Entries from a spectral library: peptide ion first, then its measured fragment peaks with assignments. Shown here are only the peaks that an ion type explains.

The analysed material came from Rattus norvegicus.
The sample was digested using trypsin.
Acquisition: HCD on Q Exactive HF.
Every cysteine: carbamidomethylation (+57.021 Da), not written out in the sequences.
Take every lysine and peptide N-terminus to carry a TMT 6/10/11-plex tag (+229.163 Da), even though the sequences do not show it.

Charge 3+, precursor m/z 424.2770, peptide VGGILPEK
102.056 5 imm E
230.171 57 cleaved tag
301.690 41 y3^2
329.239 8 b1
376.276 100 y1
386.261 6 b2
415.289 3 a3
443.282 48 b3
487.310 5 y2-H2O
505.319 38 y2
528.373 47 a4
556.366 88 b4
602.373 69 y3
641.455 4 a5
669.453 15 b5
Confidence: very high

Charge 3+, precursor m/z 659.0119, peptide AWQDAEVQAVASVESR
101.071 25 imm Q
102.056 25 imm E
175.119 25 y1
230.171 88 cleaved tag
262.152 24 y2
299.173 8 internal VQA
301.207 8 b1
365.689 16 y7-NH3^2
391.197 10 y3
401.210 12 y8-NH3^2
490.262 7 y4
577.293 34 y5
614.812 15 y12-NH3^2
648.330 62 y6
730.372 40 b4
747.402 46 y7
801.410 36 b5
818.440 52 y8
929.464 14 y9-NH3
930.454 100 b6
946.498 31 y9
1029.525 23 b7
1045.568 7 y10
Confidence: very high

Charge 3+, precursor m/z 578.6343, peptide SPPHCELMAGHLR
102.056 15 imm E
110.072 100 imm H
112.087 13 imm R-NH3
133.043 34 imm C(cam)
158.093 12 y1-NH3
175.119 51 y1
230.171 55 cleaved tag
317.203 25 b1
324.688 40 b4^2
403.166 7 internal CEL
404.702 35 b5^2
414.257 14 b2
469.225 68 b6^2
482.287 18 y4
511.312 14 b3
525.765 33 b7^2
553.323 37 y5
572.623 19 precursor-H2O^3
620.375 10 a4
648.369 32 b4
684.362 52 y6
709.349 13 y12^2
780.400 10 b12^2
797.449 36 y7
926.490 35 y8
1086.519 39 y9
Confidence: very high

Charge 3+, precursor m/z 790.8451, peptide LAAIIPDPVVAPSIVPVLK
167.082 5 internal PS-H2O
169.134 15 internal PV-CO
185.093 8 internal PS
197.129 14 internal PV
213.087 12 internal PD
230.171 8 cleaved tag
238.121 4 internal APS-H2O
256.128 2 internal APS
270.182 3 internal VVA
280.166 9 internal PSI-H2O
296.198 8 internal PVV
298.177 19 internal PSI
310.140 13 internal PDP
367.235 4 internal PVVA
369.250 7 internal AAII
376.276 13 y1
397.246 8 internal PSIV
409.209 19 internal PDPV
414.290 2 b2
485.329 6 b3
489.362 16 y2
508.278 6 internal PDPVV
579.314 4 internal PDPVVA
588.431 3 y3
598.413 28 b4
685.483 100 y4
711.498 100 b5
784.549 18 y5
897.634 4 y6
923.580 36 b7
1081.723 34 y8
1119.697 8 b9
1152.750 5 y9
1218.780 5 b10
1289.803 8 b11
Confidence: very high